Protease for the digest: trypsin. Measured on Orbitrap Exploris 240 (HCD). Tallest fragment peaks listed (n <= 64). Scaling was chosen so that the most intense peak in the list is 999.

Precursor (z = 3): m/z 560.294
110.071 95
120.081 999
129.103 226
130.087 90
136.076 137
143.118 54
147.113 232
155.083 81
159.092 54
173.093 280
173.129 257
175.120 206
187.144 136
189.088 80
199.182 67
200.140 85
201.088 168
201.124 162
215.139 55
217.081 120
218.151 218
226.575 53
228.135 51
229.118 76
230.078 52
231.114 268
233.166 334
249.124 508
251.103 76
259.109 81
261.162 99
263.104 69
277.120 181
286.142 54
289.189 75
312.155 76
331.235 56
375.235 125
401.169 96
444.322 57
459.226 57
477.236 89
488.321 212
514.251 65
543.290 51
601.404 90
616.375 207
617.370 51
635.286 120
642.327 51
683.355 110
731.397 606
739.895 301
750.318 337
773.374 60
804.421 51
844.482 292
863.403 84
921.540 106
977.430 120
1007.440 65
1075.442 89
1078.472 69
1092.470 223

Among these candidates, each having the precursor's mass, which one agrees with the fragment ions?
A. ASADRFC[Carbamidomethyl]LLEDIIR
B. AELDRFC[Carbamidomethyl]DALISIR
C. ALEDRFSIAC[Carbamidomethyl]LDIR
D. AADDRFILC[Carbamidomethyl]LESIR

Candidate B.

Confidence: confident, 99%
Peaks accounted for: 175.12 y1, 375.24 y3, 488.32 y4, 601.40 y5, 683.36 y11++, 739.90 y12++, 804.42 y13++, 201.09 b2, 1007.44 b8, 1078.47 b9, 731.40 y12-NH3++, 173.09 a2, 120.08 imm F